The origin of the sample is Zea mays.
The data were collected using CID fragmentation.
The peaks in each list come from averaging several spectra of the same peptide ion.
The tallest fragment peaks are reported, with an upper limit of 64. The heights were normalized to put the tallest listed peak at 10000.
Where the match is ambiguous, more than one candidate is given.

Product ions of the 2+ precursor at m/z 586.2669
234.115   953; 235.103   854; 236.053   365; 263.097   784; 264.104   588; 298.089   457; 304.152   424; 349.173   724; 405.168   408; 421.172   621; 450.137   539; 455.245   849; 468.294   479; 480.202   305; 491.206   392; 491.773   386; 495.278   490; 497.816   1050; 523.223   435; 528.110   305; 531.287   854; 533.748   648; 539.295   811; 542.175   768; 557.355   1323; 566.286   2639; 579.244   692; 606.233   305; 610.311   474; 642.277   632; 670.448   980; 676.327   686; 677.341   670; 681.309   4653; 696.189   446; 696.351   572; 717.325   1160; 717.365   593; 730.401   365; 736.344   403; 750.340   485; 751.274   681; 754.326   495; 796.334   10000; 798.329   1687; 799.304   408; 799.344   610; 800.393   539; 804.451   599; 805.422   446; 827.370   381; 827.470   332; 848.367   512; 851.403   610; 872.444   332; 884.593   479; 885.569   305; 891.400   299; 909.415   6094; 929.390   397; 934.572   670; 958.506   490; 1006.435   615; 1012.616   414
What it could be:
  DFLDDYVER, probability 0.99
Modified residues: none
Formula: C52H74N12O19
Calculated monoisotopic mass: 1170.5193 Da
Explained intensity: 46%
Cleavages seen: 5 of 8
Residues the ladder does not order: D1-F2, Y6-V7, E8-R9
Labelled peaks: y6 at 796.334, y7 at 909.415, y5 at 681.309, y4 at 566.286, a2 at 235.103, b2 at 263.097, b6-H2O at 751.274, y2 at 304.152, b4 at 491.206, b5 at 606.233, y7-H2O at 891.400